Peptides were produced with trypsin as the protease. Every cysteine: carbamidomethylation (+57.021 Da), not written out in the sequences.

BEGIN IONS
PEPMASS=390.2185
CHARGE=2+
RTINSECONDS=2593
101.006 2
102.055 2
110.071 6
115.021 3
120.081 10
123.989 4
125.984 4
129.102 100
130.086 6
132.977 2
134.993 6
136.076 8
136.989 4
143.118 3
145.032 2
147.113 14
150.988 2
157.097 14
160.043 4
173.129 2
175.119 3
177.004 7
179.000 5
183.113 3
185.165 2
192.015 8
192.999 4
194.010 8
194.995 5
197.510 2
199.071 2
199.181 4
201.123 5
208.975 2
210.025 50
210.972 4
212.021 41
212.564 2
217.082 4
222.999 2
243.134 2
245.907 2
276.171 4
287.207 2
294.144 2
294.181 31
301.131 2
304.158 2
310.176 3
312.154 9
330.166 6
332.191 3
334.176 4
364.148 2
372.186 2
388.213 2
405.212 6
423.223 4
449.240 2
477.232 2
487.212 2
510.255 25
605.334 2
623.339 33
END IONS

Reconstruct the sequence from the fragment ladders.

The neutral mass is 778.422 Da for the 2+ precursor at m/z 390.2185.

y series, C-terminal end first, starting from the mass of water plus a proton (19.018):
y1 147.113: +128.095 = K
y2 294.181: +147.068 = F
y3 423.223: +129.042 = E
y4 510.255: +87.032 = S
y5 623.339: +113.084 = L/I
Difference between MH+ and the last y ion: 156.09 = perhaps R, or G + V (order unknown)

Sequence with mass gaps: [gap 156.09]LSEFK. Leu and Ile weigh the same, so both are written L.

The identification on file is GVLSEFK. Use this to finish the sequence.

156.09 Da is GV, whose residues add up to 156.090.
Calculated mass 778.423 Da; observed 778.422 Da.

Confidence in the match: almost certain
Fragment assignments: 147.11: y1+; 294.18: y2+; 423.22: y3+; 510.26: y4+; 623.34: y5+; 157.10: b2+; 130.09: y1-NH3+; 276.17: y2-H2O+; 405.21: y3-H2O+; 605.33: y5-H2O+; 129.10: a2+; 173.13: LS-CO internal; 183.11: LS-H2O internal; 199.07: SE-H2O internal; 201.12: LS internal; 217.08: SE internal; 312.15: LSE-H2O internal; 330.17: LSE internal; 364.15: SEF internal; 477.23: LSEF internal; 102.06: immonium E; 120.08: immonium F